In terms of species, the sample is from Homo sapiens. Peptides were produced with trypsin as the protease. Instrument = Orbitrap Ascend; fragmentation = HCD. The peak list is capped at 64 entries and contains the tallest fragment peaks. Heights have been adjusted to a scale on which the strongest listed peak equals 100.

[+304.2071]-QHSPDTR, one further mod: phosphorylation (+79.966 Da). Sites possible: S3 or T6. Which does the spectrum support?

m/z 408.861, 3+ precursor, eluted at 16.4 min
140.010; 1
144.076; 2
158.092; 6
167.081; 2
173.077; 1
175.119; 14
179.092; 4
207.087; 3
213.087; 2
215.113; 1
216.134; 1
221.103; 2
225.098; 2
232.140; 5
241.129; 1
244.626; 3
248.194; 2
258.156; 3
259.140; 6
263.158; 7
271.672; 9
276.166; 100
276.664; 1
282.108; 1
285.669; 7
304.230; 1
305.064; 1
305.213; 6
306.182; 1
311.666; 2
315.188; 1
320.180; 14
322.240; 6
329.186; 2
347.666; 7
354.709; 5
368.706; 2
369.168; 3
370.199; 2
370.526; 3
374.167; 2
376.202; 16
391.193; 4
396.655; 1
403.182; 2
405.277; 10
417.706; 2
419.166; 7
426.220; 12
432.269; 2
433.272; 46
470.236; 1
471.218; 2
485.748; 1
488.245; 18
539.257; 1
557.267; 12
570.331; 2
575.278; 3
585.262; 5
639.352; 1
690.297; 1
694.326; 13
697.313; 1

The modification resides on S3; written in full, [+304.2071]-QHS[+79.9663]PDTR. The evidence from y2 at 276.166, y3 at 391.193 and y4 at 488.245 fits S3 and not T6.

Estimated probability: 99%
Peak labels:
y2 276.17
b1 433.27
y4 488.25
parent-H3PO4³⁺ 376.20
y1 175.12
b3-H3PO4²⁺ 320.18
y6-H3PO4 694.33
b5-H3PO4²⁺ 426.22
y5-H3PO4 557.27
a1 405.28
y6-H3PO4²⁺ 347.67
b2²⁺ 285.67
y1-NH3 158.09
y2-NH3 259.14
intact tag 305.21
y3 391.19
y2-H2O 258.16
y4²⁺ 244.63
b3²⁺ 369.17
y4-NH3 471.22
y3-NH3 374.17
b4-H3PO4²⁺ 368.71
int(PD) 213.09
b2 570.33
parent-NH3³⁺ 403.18
b3-H3PO4 639.35
int(HS[+79.9663]) 305.06
y4-H2O 470.24
b2-H2O²⁺ 276.66
y6²⁺ 396.66